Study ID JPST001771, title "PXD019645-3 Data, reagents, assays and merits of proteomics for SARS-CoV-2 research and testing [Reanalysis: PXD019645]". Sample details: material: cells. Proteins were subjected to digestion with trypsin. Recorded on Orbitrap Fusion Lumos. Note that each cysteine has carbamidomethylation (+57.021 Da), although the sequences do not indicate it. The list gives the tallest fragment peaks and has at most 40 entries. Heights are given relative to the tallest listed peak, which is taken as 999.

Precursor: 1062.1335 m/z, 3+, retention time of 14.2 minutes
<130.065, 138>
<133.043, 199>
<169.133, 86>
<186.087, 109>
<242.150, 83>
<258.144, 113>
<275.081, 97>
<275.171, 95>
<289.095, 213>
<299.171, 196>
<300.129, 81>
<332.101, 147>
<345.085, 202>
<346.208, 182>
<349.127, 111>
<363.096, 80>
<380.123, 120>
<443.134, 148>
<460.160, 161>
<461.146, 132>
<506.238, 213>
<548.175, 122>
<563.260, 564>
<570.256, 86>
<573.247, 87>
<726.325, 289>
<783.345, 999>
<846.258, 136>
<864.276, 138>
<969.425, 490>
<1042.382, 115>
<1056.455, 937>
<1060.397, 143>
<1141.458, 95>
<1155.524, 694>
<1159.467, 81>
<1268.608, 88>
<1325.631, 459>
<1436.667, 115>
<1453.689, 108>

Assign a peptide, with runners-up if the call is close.
DSCQGDSGGPVVCNGQLQGIVSWGYGCAQK (99%)

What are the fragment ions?
133.043 imm C(cam); 186.087 int. QG; 242.150 int. QL; 258.144 y2-NH3; 275.081 int. CN; 275.171 y2; 289.095 int. CQ; 299.171 int. GQL; 300.129 int. NGQ; 332.101 int. CNG; 345.085 b3-H2O; 346.208 y3; 363.096 b3; 460.160 int. CNGQ; 461.146 int. CQGD; 506.238 y4; 548.175 b5; 563.260 y5; 726.325 y6; 783.345 y7; 864.276 b9; 969.425 y8; 1042.382 b11-H2O; 1056.455 y9; 1060.397 b11; 1141.458 b12-H2O; 1155.524 y10; 1159.467 b12; 1268.608 y11; 1325.631 y12; 1436.667 y13-NH3; 1453.689 y13

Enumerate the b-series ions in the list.
b3, b5, b9, b11 and b12.

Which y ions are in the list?
y2, y3, y4, y5, y6, y7, y8, y9, y10, y11, y12 and y13.

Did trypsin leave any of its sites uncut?
No missed cleavages.